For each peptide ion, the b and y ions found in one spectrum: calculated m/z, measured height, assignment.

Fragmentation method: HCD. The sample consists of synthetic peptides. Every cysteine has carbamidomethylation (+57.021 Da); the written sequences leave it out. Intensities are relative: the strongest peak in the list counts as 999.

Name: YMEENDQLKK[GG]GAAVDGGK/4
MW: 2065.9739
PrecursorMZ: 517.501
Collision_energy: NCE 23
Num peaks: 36
147.113 10 y1
238.129 10 y5^2+
261.156 90 y3
295.111 230 b2
309.166 10 y7^2+
376.183 130 y4
424.154 50 b3
429.246 30 y12^3+
458.746 40 y9^2+
465.219 20 b10^3+
467.588 20 y13^3+
475.251 150 y5
505.602 70 y14^3+
507.905 30 b12^3+
522.793 130 y10^2+
531.584 30 b13^3+
546.288 190 y6
548.616 100 y15^3+
553.196 30 b4
564.607 30 b14^3+
579.336 160 y11^2+
591.631 999 y16^3+
602.949 30 b15^3+
617.325 60 y7
635.311 599 y17^3+
643.365 70 y12^2+
667.239 20 b5
674.347 80 y8
700.878 50 y13^2+
757.900 100 y14^2+
761.354 20 b12^2+
782.266 20 b6
796.872 10 b13^2+
822.421 50 y15^2+
886.942 30 y16^2+
910.325 20 b7

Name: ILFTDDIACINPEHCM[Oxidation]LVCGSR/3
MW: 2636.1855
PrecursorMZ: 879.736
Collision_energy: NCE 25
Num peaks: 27
175.119 65 y1
227.175 999 b2
374.244 195 b3
475.292 87 b4
479.203 43 y4
568.244 43 y9^2+
578.271 43 y5
590.318 43 b5
681.292 261 y11^2+
705.345 152 b6
738.313 239 y12^2+
794.855 130 y13^2+
818.429 43 b7
874.870 369 y14^2+
889.467 65 b8
910.389 869 y15^2+
966.931 174 y16^2+
998.422 87 y8
1024.444 261 y17^2+
1049.497 22 b9
1081.958 413 y18^2+
1132.482 434 y19^2+
1135.481 43 y9
1162.581 22 b10
1206.016 673 y20^2+
1262.558 65 y21^2+
1361.576 87 y11

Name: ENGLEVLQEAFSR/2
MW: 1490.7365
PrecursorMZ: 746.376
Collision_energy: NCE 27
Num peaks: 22
175.119 40 y1
244.093 90 b2
262.151 130 y2
301.114 220 b3
369.182 90 y6^2+
409.219 160 y3
414.198 120 b4
480.257 180 y4
539.780 30 y9^2+
543.241 90 b5
609.299 320 y5
642.309 80 b6
737.358 819 y6
755.393 40 b7
850.442 999 y7
883.452 20 b8
949.510 679 y8
1012.495 20 b9
1078.553 799 y9
1191.637 80 y10
1230.600 20 b11
1248.658 230 y11

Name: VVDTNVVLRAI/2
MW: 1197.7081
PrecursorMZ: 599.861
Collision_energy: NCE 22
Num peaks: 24
132.102 40 y1
199.144 589 b2
203.139 130 y2
314.171 200 b3
359.240 350 y3
415.219 140 b4
443.279 10 y8^2+
472.324 340 y4
498.795 440 b9^2+
500.793 50 y9^2+
529.262 210 b5
534.314 370 b10^2+
550.327 60 y10^2+
571.393 739 y5
628.330 290 b6
670.461 280 y6
727.398 110 b7
784.504 230 y7
840.483 80 b8
885.552 200 y8
996.584 120 b9
1000.579 999 y9
1067.621 50 b10
1099.647 60 y10

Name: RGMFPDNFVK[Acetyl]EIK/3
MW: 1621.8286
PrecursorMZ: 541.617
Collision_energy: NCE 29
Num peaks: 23
147.113 100 y1
260.197 110 y2
280.176 20 y4^2+
295.149 20 b5^2+
329.710 70 y5^2+
345.170 140 b3
352.663 20 b6^2+
389.239 70 y3
403.245 60 y6^2+
409.684 30 b7^2+
483.219 120 b8^2+
492.239 999 b4
559.345 859 y4
566.306 70 y9^2+
658.413 659 y5
704.318 410 b6
805.482 210 y6
818.361 559 b7
919.525 120 y7
965.430 170 b8
1034.552 60 y8
1064.498 60 b9
1131.604 10 y9

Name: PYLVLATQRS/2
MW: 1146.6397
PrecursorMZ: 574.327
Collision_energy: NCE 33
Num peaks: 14
106.050 20 y1
261.123 999 b2
262.151 20 y2
374.207 669 b3
390.210 40 y3
473.276 140 b4
491.257 160 y4
521.806 10 b9^2+
562.294 480 y5
586.360 30 b5
675.378 829 y6
774.447 709 y7
887.531 839 y8
1050.594 280 y9

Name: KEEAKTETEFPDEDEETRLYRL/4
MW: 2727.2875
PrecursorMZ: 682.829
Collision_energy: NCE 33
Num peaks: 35
258.145 30 b2
387.187 40 b3
408.709 30 b7^2+
411.253 120 y6^2+
451.266 10 y3
458.225 60 b4
459.232 30 b8^2+
475.775 40 y7^2+
512.583 320 y12^3+
523.754 70 b9^2+
540.296 210 y8^2+
561.606 50 y13^3+
564.350 20 y4
586.320 50 b5
597.288 50 b10^2+
597.809 90 y9^2+
662.331 260 y10^2+
687.367 10 b6
703.328 30 b12^2+
719.844 230 y11^2+
757.697 10 y18^3+
768.370 999 y12^2+
781.376 20 y19^3+
816.410 20 b7
821.499 10 y6
824.391 20 y20^3+
841.905 210 y13^2+
867.405 20 y21^3+
906.426 70 y14^2+
917.457 10 b8
956.950 80 y15^2+
1021.471 40 y16^2+
1046.500 30 b9
1071.995 50 y17^2+
1193.568 20 b10

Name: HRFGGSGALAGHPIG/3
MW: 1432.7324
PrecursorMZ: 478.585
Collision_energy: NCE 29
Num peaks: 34
147.587 20 b2^2+
189.123 80 y2
249.632 20 b4^2+
276.150 10 y6^2+
278.143 40 b5^2+
286.176 999 y3
294.167 60 b2
321.659 120 b6^2+
332.692 130 y7^2+
350.170 470 b7^2+
385.688 939 b8^2+
423.235 70 y4
442.230 460 b9^2+
468.749 20 y11^2+
477.749 190 b10^2+
480.257 230 y5
497.259 20 y12^2+
506.260 330 b11^2+
551.294 689 y6
555.279 40 b5
574.789 509 b12^2+
623.315 20 b13^2+
642.311 40 b6
648.844 30 y14^2+
664.378 250 y7
679.857 20 b14^2+
699.332 280 b7
735.415 20 y8
770.369 539 b8
792.436 40 y9
883.453 50 b9
954.490 70 b10
993.511 10 y12
1011.512 380 b11

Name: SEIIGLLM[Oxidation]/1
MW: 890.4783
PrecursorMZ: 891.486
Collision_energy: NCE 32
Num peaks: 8
217.082 400 b2
279.137 999 y2
330.166 200 b3
392.221 819 y3
500.271 639 b5
562.327 90 y5
613.356 210 b6
675.411 130 y6

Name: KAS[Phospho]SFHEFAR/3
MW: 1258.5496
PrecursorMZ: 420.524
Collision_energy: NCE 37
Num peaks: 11
175.119 470 y1
200.139 30 b2
246.156 110 y2
330.167 549 y5^2+
393.224 509 y3
403.701 70 y6^2+
447.217 20 y7^2+
522.267 999 y4
659.326 440 y5
806.394 190 y6
893.426 20 y7

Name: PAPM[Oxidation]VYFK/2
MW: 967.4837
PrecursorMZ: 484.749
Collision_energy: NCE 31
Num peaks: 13
147.113 220 y1
169.097 719 b2
294.181 170 y2
400.704 999 y6^2+
413.185 60 b4
436.223 70 y7^2+
457.245 200 y3
512.254 90 b5
556.313 190 y4
675.317 50 b6
703.348 120 y5
800.401 969 y6
871.438 220 y7

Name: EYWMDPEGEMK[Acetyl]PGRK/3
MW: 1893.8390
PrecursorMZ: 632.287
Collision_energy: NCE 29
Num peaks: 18
147.113 50 y1
229.148 20 y4^2+
293.113 60 b2
457.288 250 y4
472.753 50 y8^2+
479.193 20 b3
537.274 40 y9^2+
585.800 999 y10^2+
627.394 60 y5
643.314 380 y11^2+
708.834 290 y12^2+
758.434 80 y6
801.874 210 y13^2+
887.477 20 y7
944.498 120 y8
1073.541 40 y9
1170.594 80 y10
1285.620 20 y11